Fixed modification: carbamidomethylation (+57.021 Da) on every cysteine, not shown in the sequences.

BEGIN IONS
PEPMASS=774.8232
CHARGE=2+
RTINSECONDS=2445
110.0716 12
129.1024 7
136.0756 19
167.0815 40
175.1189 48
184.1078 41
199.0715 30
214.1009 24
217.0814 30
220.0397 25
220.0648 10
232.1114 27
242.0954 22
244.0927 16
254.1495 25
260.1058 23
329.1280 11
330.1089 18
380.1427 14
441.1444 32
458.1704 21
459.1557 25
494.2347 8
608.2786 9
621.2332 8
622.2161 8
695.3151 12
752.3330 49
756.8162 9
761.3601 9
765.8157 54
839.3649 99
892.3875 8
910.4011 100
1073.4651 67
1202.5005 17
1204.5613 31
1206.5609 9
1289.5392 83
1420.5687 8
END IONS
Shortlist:
1. QMSEYASGSNGFDR (confidence 0.99)
Modified residues: none
Chemical formula: C63H93N19O25S
Precursor mass error: +0.5 ppm
Protein match: CG16985 protein (BcDNA:RE30174, Q9VZZ6)
Marked peaks:
  175.1189 y1
  494.2347 y4
  608.2786 y5
  695.3151 y6
  752.3330 y7
  839.3649 y8
  910.4011 y9
  1073.4651 y10
  1202.5005 y11
  1289.5392 y12
  1420.5687 y13
  260.1058 b2
  892.3875 y9-H2O
  242.0954 b2-H2O
  329.1280 b3-H2O
  330.1089 b3-NH3
  458.1704 b4-H2O
  459.1557 b4-NH3
  621.2332 b5-H2O
  622.2161 b5-NH3
  232.1114 a2
  765.8157 parent-H2O(2+)
  199.0715 internal SE-H2O
  217.0814 internal SE
  380.1427 internal SEY
  136.0756 immonium Y

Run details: The sample was obtained from Drosophila melanogaster. Conditions of this sample: material: flight muscle. Proteins were cut into peptides with trypsin. Peptides were fragmented with HCD and the spectra were recorded on Q Exactive HF.